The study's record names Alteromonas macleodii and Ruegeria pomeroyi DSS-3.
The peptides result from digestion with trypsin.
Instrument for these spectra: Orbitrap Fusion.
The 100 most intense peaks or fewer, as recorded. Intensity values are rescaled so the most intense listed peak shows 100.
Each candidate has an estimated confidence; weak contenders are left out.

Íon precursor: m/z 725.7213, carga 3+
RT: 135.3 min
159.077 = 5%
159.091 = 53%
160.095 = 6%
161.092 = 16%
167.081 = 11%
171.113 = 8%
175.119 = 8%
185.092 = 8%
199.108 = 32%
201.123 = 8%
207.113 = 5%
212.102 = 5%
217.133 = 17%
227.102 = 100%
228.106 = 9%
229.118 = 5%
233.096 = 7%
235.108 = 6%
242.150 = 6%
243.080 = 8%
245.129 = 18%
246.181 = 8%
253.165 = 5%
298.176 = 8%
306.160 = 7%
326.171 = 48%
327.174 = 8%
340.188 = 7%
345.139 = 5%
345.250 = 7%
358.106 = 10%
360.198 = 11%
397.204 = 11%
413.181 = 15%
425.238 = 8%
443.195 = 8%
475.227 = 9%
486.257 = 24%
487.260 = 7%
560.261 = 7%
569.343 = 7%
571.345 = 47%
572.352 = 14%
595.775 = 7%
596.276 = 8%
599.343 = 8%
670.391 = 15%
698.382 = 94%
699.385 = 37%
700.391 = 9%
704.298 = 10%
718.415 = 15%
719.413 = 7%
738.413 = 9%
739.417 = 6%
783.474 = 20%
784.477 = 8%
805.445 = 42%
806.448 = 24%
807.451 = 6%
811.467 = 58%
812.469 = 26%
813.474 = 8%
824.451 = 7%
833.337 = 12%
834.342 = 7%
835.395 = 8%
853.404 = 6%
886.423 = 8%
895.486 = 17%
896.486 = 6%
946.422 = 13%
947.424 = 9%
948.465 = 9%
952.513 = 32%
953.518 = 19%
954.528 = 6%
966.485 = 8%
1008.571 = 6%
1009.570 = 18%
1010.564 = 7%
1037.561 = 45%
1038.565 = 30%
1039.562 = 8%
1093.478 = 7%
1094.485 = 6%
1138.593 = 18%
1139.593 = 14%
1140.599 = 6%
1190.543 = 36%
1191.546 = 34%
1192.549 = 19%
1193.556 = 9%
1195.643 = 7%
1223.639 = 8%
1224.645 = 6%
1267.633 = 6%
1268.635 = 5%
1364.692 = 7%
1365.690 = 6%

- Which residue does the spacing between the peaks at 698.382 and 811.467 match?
  A residue mass of 113.084, that of leucine or isoleucine (L/I), matches the observed gap of 113.085.

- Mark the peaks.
  246.181 -> y2 +VK; 345.250 -> y3 +V; 571.345 -> y5 +PE; 718.415 -> y6 +F; 805.445 -> y7 +S; 952.513 -> y8 +F; 1138.593 -> y9 +W; 1267.633 -> y10 +E; 1364.692 -> y11 +P; 569.343 -> b5; 698.382 -> b6 +E; 811.467 -> b7 +I; 1037.561 -> b9 +PE; 1223.639 -> b10 +W; 253.165 -> b2-NH3; 670.391 -> a6; 783.474 -> a7; 1009.570 -> a9; 1195.643 -> a10; 326.171 -> int PEV; 340.188 -> int EIP; 413.181 -> int PEW; 425.238 -> int PEVV; 159.091 -> imm W; 160.095 -> imm W iso1; 327.174 -> int PEV iso1; 572.352 -> y5 iso1; 699.385 -> b6 iso1; 700.391 -> b6 iso2; 719.413 -> y6 iso1; 784.477 -> a7 iso1; 806.448 -> y7 iso1; 807.451 -> y7 iso2; 812.469 -> b7 iso1; 813.474 -> b7 iso2; 953.518 -> y8 iso1; 954.528 -> y8 iso2; 1038.565 -> b9 iso1; 1039.562 -> b9 iso2; 1139.593 -> y9 iso1; 1140.599 -> y9 iso2; 1224.645 -> b10 iso1; 1268.635 -> y10 iso1; 1365.690 -> y11 iso1

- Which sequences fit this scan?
  LREGLEIPEWFSFPEVVK
Confidence in the match: 99%
Lower-ranked matches: -
Likely also present: QLVSVAASLIPFLENDDANR, 3+, precursor 724.71. Ions: 175.119 -> y1; 242.150 -> b2; 360.198 -> y3; 475.227 -> y4; 704.298 -> y6; 833.337 -> y7; 946.422 -> y8; 1190.543 -> y10